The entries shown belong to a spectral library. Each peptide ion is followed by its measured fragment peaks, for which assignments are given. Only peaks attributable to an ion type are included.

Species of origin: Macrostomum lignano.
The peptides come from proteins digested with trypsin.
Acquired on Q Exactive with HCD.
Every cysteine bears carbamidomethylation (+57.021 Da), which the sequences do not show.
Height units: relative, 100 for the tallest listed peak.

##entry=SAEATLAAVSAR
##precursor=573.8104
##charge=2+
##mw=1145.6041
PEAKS
peak 102.055 28.9 "E immonium"
peak 112.087 6.2 "R-17 immonium"
peak 131.082 70.7 "a2"
peak 158.092 11.8 "y1-17"
peak 159.077 100.0 "b2"
peak 175.119 65.1 "y1"
peak 270.108 7.9 "b3-18"
peak 288.119 31.1 "b3"
peak 316.162 9.0 "y3-17"
peak 333.188 23.1 "y3"
peak 432.256 8.0 "y4"
peak 442.192 9.8 "b5-18"
peak 503.295 45.5 "y5"
peak 687.416 54.8 "y7"
peak 788.463 60.2 "y8"
peak 859.497 33.6 "y9"
peak 988.539 9.9 "y10"
END
Confidence: 0.99

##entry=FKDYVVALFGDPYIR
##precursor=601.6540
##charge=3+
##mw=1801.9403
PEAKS
peak 120.081 85.1 "F immonium"
peak 136.076 7.1 "Y immonium"
peak 157.133 4.8 "internal AL-28"
peak 158.092 3.3 "y1-17"
peak 171.113 3.1 "internal VA"
peak 175.119 18.9 "y1"
peak 185.128 1.9 "internal AL"
peak 205.097 3.7 "internal FG"
peak 233.128 3.5 "internal PY-28"
peak 261.123 4.9 "internal PY"
peak 271.175 4.6 "y2-17"
peak 274.663 5.0 "y4(2+)"
peak 276.170 4.7 "b2"
peak 279.097 5.0 "internal DY"
peak 320.124 5.5 "internal FGD"
peak 378.166 7.1 "internal DYV"
peak 391.196 4.5 "b3"
peak 451.266 4.3 "y3"
peak 477.234 3.7 "internal DYVV"
peak 506.259 3.3 "internal KDYV"
peak 531.291 6.6 "y4-17"
peak 548.318 100.0 "y4"
peak 653.330 7.9 "b5"
peak 663.343 5.4 "y5"
peak 720.366 24.1 "y6"
peak 752.396 4.4 "b6"
peak 823.433 11.1 "b7"
peak 867.435 23.9 "y7"
peak 936.516 3.7 "b8"
peak 980.520 7.7 "y8"
END
Confidence: 0.99

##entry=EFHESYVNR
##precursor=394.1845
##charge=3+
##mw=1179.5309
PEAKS
peak 102.056 16.0 "a1"
peak 110.072 40.7 "H immonium"
peak 112.087 6.4 "R-17 immonium"
peak 120.081 30.7 "F immonium"
peak 136.076 100.0 "Y immonium"
peak 158.093 16.1 "y1-17"
peak 175.119 47.1 "y1"
peak 214.119 6.4 "internal VN"
peak 272.136 32.2 "y2-17"
peak 285.135 8.0 "internal FH"
peak 289.162 74.9 "y2"
peak 371.203 5.9 "y3-17"
peak 388.231 59.2 "y3"
peak 396.167 32.7 "b3-18"
peak 525.210 27.3 "b4-18"
peak 551.294 5.8 "y4"
peak 612.242 25.9 "b5-18"
END
Confidence: 0.99

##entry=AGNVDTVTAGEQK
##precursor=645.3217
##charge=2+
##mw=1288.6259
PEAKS
peak 101.072 14.6 "a2"
peak 129.066 31.8 "b2"
peak 129.103 50.3 "y1-18"
peak 130.086 8.0 "y1-17"
peak 147.113 27.5 "y1"
peak 230.114 9.5 "internal TAG"
peak 243.109 100.0 "b3"
peak 257.162 17.1 "y2-18"
peak 258.145 33.8 "y2-17"
peak 275.171 25.5 "y2"
peak 314.182 34.8 "a4"
peak 342.178 13.5 "b4"
peak 359.157 14.0 "internal TAGE"
peak 461.236 35.5 "y4"
peak 532.273 28.4 "y5"
peak 633.321 70.4 "y6"
peak 732.391 22.0 "y7"
peak 833.438 37.4 "y8"
peak 930.460 13.9 "y9-18"
peak 948.464 80.8 "y9"
peak 1047.529 14.9 "y10"
END
Confidence: 0.99

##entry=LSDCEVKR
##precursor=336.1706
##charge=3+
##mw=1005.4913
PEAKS
peak 102.055 10.1 "E immonium"
peak 112.087 15.2 "R-17 immonium"
peak 133.043 56.5 "C(cam) immonium"
peak 158.092 7.5 "y1-17"
peak 173.128 75.0 "a2"
peak 175.071 44.9 "internal SD-28"
peak 175.119 100.0 "y1"
peak 183.113 5.9 "b2-18"
peak 185.056 7.3 "internal SD-18"
peak 201.123 18.2 "b2"
peak 201.644 7.0 "y3(2+)"
peak 203.066 35.9 "internal SD"
peak 262.085 8.2 "internal CE-28"
peak 276.064 10.2 "internal DC"
peak 286.187 6.0 "y2-17"
peak 290.080 16.4 "internal CE"
peak 303.214 63.8 "y2"
peak 346.181 80.9 "y5(2+)"
peak 363.097 11.2 "internal SDC"
peak 394.690 5.8 "y6-18(2+)"
peak 402.282 46.0 "y3"
peak 403.694 40.2 "y6(2+)"
peak 438.205 10.2 "y7-18(2+)"
peak 447.210 47.0 "y7(2+)"
peak 513.314 6.7 "y4-18"
peak 531.325 57.3 "y4"
peak 691.355 57.6 "y5"
peak 806.380 9.6 "y6"
END
Confidence: 0.99

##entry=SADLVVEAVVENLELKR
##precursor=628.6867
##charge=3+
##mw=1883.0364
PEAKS
peak 102.056 2.9 "E immonium"
peak 131.082 87.4 "a2"
peak 143.118 6.5 "internal AV-28"
peak 159.077 55.0 "b2"
peak 171.113 3.3 "internal AV"
peak 171.150 24.9 "internal VV-28"
peak 175.119 21.7 "y1"
peak 185.165 6.8 "internal LV-28"
peak 199.144 23.0 "internal VV"
peak 201.088 13.0 "internal EA"
peak 201.124 38.5 "internal DL-28"
peak 213.160 9.6 "internal LV"
peak 229.119 64.8 "internal DL"
peak 270.181 2.3 "internal AVV"
peak 274.104 100.0 "b3"
peak 300.156 50.2 "internal ADL"
peak 303.214 3.2 "y2"
peak 328.187 31.6 "internal DLV"
peak 353.218 2.7 "internal ELK-18"
peak 359.192 13.6 "a4"
peak 371.230 8.5 "internal ELK"
peak 387.188 20.3 "b4"
peak 399.225 24.7 "internal ADLV"
peak 416.298 8.9 "y3"
peak 427.255 2.3 "internal DLVV"
peak 468.245 3.3 "b5-18"
peak 486.257 3.3 "b5"
peak 500.793 8.0 "y8(2+)"
peak 545.342 10.8 "y4"
peak 550.330 3.3 "y9(2+)"
peak 585.846 7.6 "y10(2+)"
peak 641.362 5.9 "y11-18(2+)"
peak 650.367 10.8 "y11(2+)"
peak 658.425 3.0 "y5"
peak 699.903 14.8 "y12(2+)"
peak 749.439 2.7 "y13(2+)"
peak 772.468 18.5 "y6"
peak 883.504 2.4 "y7-18"
peak 901.512 43.9 "y7"
peak 983.551 3.3 "b10"
peak 1000.580 61.1 "y8"
peak 1099.648 24.3 "y9"
peak 1170.689 29.6 "y10"
peak 1299.730 16.4 "y11"
END
Confidence: 0.99